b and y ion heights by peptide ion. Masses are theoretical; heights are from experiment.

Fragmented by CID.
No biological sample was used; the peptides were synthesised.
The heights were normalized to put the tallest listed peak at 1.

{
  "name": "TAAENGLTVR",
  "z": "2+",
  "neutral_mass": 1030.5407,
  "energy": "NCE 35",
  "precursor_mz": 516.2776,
  "peaks": [[173.092,0.30,"b2"],[175.119,0.09,"y1"],[244.129,0.15,"b3"],[274.187,0.13,"y2"],[330.195,0.01,"y6++"],[373.172,0.18,"b4"],[375.235,0.51,"y3"],[394.717,0.01,"y7++"],[430.235,0.62,"y8++"],[465.754,0.11,"y9++"],[487.215,0.10,"b5"],[488.319,0.16,"y4"],[544.236,0.02,"b6"],[545.341,0.34,"y5"],[657.320,0.09,"b7"],[659.383,0.60,"y6"],[758.368,0.03,"b8"],[788.426,0.42,"y7"],[857.436,0.04,"b9"],[859.463,1.00,"y8"]]
}

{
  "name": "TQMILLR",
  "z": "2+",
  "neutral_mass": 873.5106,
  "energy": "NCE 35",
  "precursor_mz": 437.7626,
  "peaks": [[175.119,0.05,"y1"],[230.114,0.44,"b2"],[288.203,0.22,"y2"],[361.154,0.10,"b3"],[387.239,0.03,"y6++"],[401.287,0.13,"y3"],[474.238,0.06,"b4"],[514.371,0.23,"y4"],[587.322,0.02,"b5"],[645.412,1.00,"y5"],[700.406,0.03,"b6"]]
}

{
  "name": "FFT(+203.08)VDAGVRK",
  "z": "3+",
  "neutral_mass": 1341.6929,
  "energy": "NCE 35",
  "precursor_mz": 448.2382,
  "peaks": [[147.113,0.03,"y1"],[265.674,1.00,"y5++"],[295.144,0.25,"b2"],[303.214,0.01,"y2"],[323.188,0.01,"y6++"],[372.722,0.12,"y7++"],[459.304,0.05,"y4"],[524.785,0.97,"y8++"],[530.341,0.26,"y5"],[598.320,0.09,"y9++"],[599.271,0.10,"b3"],[645.368,0.02,"y6"],[744.436,0.01,"y7"],[813.367,0.11,"b5"]]
}

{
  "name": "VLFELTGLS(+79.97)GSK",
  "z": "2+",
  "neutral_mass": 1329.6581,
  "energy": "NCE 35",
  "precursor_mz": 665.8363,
  "peaks": [[213.160,0.05,"b2"],[234.145,0.02,"y2"],[291.166,0.03,"y3"],[360.228,0.08,"b3"],[365.163,0.01,"y7++"],[421.705,0.01,"y8++"],[458.165,0.10,"y4"],[486.226,0.05,"y9++"],[489.271,0.11,"b4"],[559.760,0.16,"y10++"],[571.249,0.33,"y5"],[602.355,0.17,"b5"],[616.302,1.00,"y11++"],[628.270,0.26,"y6"],[703.403,0.08,"b6"],[729.318,0.23,"y7"],[760.424,0.03,"b7"],[842.402,0.10,"y8"],[873.508,0.08,"b8"],[971.445,0.07,"y9"],[1118.513,0.19,"y10"],[1184.560,0.02,"b11"]]
}

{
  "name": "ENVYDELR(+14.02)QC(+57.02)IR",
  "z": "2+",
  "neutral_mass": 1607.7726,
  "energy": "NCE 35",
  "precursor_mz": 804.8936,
  "peaks": [[244.093,0.02,"b2"],[288.203,0.02,"y2"],[343.161,0.03,"b3"],[430.250,0.24,"y6++"],[448.234,0.07,"y3"],[494.771,1.00,"y7++"],[506.225,0.01,"b4"],[552.285,0.05,"y8++"],[576.292,0.21,"y4"],[621.251,0.01,"b5"],[633.817,0.03,"y9++"],[661.296,0.01,"b10++"],[683.351,0.07,"y10++"],[740.372,0.42,"y11++"],[746.409,0.02,"y5"],[750.294,0.07,"b6"],[859.493,0.03,"y6"],[863.378,0.01,"b7"],[988.536,0.02,"y7"],[1033.495,0.04,"b8"],[1103.563,0.05,"y8"],[1161.553,0.02,"b9"],[1321.584,0.03,"b10"],[1434.668,0.08,"b11"]]
}

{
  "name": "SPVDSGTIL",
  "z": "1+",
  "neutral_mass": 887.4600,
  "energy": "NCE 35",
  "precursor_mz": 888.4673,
  "peaks": [[399.187,0.19,"b4"],[486.219,0.06,"b5"],[490.287,0.03,"y5"],[543.241,0.10,"b6"],[605.314,0.05,"y6"],[644.289,0.30,"b7"],[704.383,0.03,"y7"],[757.373,1.00,"b8"]]
}

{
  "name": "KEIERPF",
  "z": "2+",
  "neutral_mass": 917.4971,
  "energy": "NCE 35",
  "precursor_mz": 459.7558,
  "peaks": [[258.145,0.05,"b2"],[263.139,0.12,"y2"],[328.690,0.01,"b5++"],[371.229,0.05,"b3"],[377.216,0.05,"b6++"],[419.240,0.11,"y3"],[500.271,0.02,"b4"],[548.283,0.27,"y4"],[656.373,0.07,"b5"],[661.367,0.98,"y5"],[790.409,1.00,"y6"]]
}

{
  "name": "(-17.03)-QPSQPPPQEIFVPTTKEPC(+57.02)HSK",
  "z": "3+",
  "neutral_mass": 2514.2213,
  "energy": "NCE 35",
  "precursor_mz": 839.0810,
  "peaks": [[424.183,0.05,"b4"],[592.790,0.04,"y10++"],[949.477,0.02,"y16++"],[998.004,0.16,"y17++"],[1046.530,1.00,"y18++"]]
}

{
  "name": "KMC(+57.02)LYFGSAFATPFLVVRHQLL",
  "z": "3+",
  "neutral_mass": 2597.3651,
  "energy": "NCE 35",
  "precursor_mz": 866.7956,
  "peaks": [[348.664,0.02,"b5++"],[373.245,0.02,"y3"],[383.240,0.02,"y6++"],[489.316,0.16,"y8++"],[494.225,0.04,"b8++"],[510.303,0.11,"y4"],[529.744,0.11,"b9++"],[533.257,0.13,"b4"],[562.851,0.04,"y9++"],[603.278,0.13,"b10++"],[611.377,0.64,"y10++"],[638.796,0.09,"b11++"],[661.901,0.13,"y11++"],[666.405,0.31,"y5"],[689.320,0.13,"b12++"],[696.321,0.24,"b5"],[697.419,0.16,"y12++"],[737.846,0.13,"b13++"],[765.473,0.49,"y6"],[806.472,0.04,"y14++"],[811.381,0.20,"b14++"],[843.389,0.24,"b6"],[849.988,0.42,"y15++"],[878.499,0.16,"y16++"],[900.411,0.04,"b7"],[917.457,0.09,"b16++"],[952.033,0.47,"y17++"],[966.991,0.02,"b17++"],[977.625,0.36,"y8"],[987.443,0.13,"b8"],[1033.565,0.51,"y18++"],[1045.042,0.22,"b18++"],[1058.480,0.22,"b9"],[1090.107,0.31,"y19++"],[1113.571,0.58,"b19++"],[1124.694,0.16,"y9"],[1170.122,0.40,"y20++"],[1177.600,0.24,"b20++"],[1205.548,0.11,"b10"],[1221.747,1.00,"y10"],[1234.142,0.24,"b21++"],[1235.642,0.60,"y21++"],[1276.585,0.18,"b11"],[1322.794,0.11,"y11"],[1377.633,0.31,"b12"],[1393.831,0.07,"y12"]]
}

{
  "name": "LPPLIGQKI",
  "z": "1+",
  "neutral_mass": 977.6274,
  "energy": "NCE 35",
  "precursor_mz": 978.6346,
  "peaks": [[308.197,0.11,"b3"],[421.281,0.36,"b4"],[445.277,0.18,"y4"],[534.365,0.52,"b5"],[558.361,0.24,"y5"],[591.386,0.14,"b6"],[671.445,0.06,"y6"],[719.445,1.00,"b7"],[768.498,0.74,"y7"],[847.540,0.91,"b8"],[865.551,0.71,"y8"]]
}

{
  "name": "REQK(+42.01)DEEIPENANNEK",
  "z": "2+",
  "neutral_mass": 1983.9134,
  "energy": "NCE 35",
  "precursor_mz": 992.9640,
  "peaks": [[390.198,0.02,"y3"],[504.241,0.03,"y4"],[575.278,0.03,"y5"],[584.315,0.03,"b4"],[689.321,0.07,"y6"],[699.342,0.22,"b5"],[701.310,0.02,"y12++"],[818.364,0.01,"y7"],[828.385,0.07,"b6"],[915.417,0.74,"y8"],[919.911,0.03,"b15++"],[957.427,0.34,"b7"],[1028.501,0.10,"y9"],[1070.511,1.00,"b8"],[1157.543,0.03,"y10"],[1167.564,0.01,"b9"],[1286.586,0.14,"y11"],[1296.607,0.13,"b10"],[1401.613,0.02,"y12"],[1410.650,0.08,"b11"],[1481.687,0.07,"b12"],[1595.730,0.03,"b13"],[1709.773,0.02,"b14"],[1838.815,0.02,"b15"]]
}

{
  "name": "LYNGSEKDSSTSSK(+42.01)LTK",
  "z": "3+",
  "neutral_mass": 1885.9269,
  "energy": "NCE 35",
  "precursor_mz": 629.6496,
  "peaks": [[248.160,0.03,"y2"],[277.155,0.08,"b2"],[353.211,0.02,"y6++"],[361.245,0.01,"y3"],[391.198,0.03,"b3"],[403.735,0.04,"y7++"],[447.251,0.02,"y8++"],[448.219,0.01,"b4"],[454.211,0.02,"b8++"],[497.727,0.04,"b9++"],[531.350,0.05,"y4"],[541.243,0.05,"b10++"],[548.280,0.01,"y10++"],[591.767,0.05,"b11++"],[612.328,0.11,"y11++"],[664.294,0.01,"b6"],[676.849,0.03,"y12++"],[678.799,0.02,"b13++"],[705.414,0.17,"y6"],[720.365,0.04,"y13++"],[748.876,0.15,"y14++"],[763.852,0.02,"b14++"],[792.389,0.01,"b7"],[806.462,1.00,"y7"],[820.394,0.06,"b15++"],[870.918,0.12,"b16++"],[887.429,0.08,"y16++"],[893.494,0.06,"y8"],[907.416,0.01,"b8"],[994.448,0.03,"b9"],[1081.480,0.03,"b10"],[1182.527,0.01,"b11"]]
}

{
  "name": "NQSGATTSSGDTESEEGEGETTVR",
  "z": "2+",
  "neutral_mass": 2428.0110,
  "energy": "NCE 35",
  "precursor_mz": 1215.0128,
  "peaks": [[375.235,0.05,"y3"],[458.199,0.06,"b5"],[476.283,0.25,"y4"],[559.247,0.06,"b6"],[605.325,0.07,"y5"],[660.295,0.07,"b7"],[661.789,0.02,"y12++"],[662.347,0.75,"y6"],[712.313,0.06,"y13++"],[747.327,0.05,"b8"],[791.389,0.16,"y7"],[798.337,0.06,"y15++"],[834.359,0.07,"b9"],[841.853,0.02,"y16++"],[848.411,1.00,"y8"],[885.369,0.02,"y17++"],[891.380,0.03,"b10"],[935.893,0.02,"y18++"],[977.453,0.70,"y9"],[986.417,0.08,"y19++"],[1006.407,0.25,"b11"],[1021.935,0.03,"y20++"],[1050.446,0.21,"y21++"],[1093.962,0.83,"y22++"],[1106.496,0.32,"y10"],[1107.455,0.20,"b12"],[1157.991,0.17,"y23++"],[1193.528,1.00,"y11"],[1236.497,0.13,"b13"],[1322.571,0.33,"y12"],[1323.530,0.25,"b14"],[1423.618,0.72,"y13"],[1452.572,0.15,"b15"],[1538.645,0.22,"y14"],[1581.615,0.25,"b16"],[1595.667,0.73,"y15"],[1638.636,0.03,"b17"],[1682.699,0.75,"y16"],[1767.679,0.26,"b18"],[1769.731,0.89,"y17"],[1824.700,0.04,"b19"],[1870.778,0.51,"y18"],[1953.743,0.19,"b20"],[1971.826,0.38,"y19"]]
}

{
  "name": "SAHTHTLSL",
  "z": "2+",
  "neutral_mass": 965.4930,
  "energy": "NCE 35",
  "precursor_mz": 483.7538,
  "peaks": [[219.134,0.33,"y2"],[296.135,0.05,"b3"],[318.148,0.04,"b6++"],[332.218,0.03,"y3"],[374.690,0.30,"b7++"],[397.183,0.02,"b4"],[404.719,0.43,"y7++"],[418.206,1.00,"b8++"],[433.266,0.03,"y4"],[440.238,0.03,"y8++"],[534.242,0.07,"b5"],[570.325,0.01,"y5"],[635.290,0.09,"b6"],[671.372,0.08,"y6"],[748.374,0.36,"b7"],[808.431,0.03,"y7"],[835.406,0.13,"b8"]]
}